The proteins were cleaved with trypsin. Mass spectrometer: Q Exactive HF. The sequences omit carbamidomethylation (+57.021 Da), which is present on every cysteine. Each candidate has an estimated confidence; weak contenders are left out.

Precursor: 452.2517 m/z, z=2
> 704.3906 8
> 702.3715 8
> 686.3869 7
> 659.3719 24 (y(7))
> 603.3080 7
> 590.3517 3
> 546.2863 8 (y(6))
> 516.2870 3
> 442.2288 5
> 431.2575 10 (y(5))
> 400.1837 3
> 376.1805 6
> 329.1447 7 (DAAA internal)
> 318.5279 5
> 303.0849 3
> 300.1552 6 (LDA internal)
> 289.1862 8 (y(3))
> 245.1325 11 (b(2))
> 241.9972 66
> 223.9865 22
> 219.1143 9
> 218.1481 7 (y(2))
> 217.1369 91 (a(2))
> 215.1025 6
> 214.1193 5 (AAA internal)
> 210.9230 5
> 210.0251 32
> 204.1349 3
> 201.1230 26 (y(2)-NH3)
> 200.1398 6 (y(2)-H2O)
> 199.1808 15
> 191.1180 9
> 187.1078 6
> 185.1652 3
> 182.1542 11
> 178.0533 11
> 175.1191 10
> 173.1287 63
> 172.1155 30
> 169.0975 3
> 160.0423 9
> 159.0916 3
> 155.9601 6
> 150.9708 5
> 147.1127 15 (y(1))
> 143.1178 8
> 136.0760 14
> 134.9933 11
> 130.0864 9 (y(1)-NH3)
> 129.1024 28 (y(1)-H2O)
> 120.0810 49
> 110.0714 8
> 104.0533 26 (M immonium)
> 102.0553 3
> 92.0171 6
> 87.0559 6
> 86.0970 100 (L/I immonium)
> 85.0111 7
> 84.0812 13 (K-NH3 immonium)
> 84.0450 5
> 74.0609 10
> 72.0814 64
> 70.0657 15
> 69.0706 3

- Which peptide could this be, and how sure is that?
  MILDAAAAK
Match confidence: secure
Could also be: n/a

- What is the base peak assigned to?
  What appears at m/z 86.0970 is L/I immonium, namely the immonium ion of leucine or isoleucine.

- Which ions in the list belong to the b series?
  b2.

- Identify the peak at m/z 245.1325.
  The m/z 245.1325 peak is b(2), meaning the first 2 residues (MI), charge 1+.

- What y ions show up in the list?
  y1, y2, y3, y5, y6 and y7.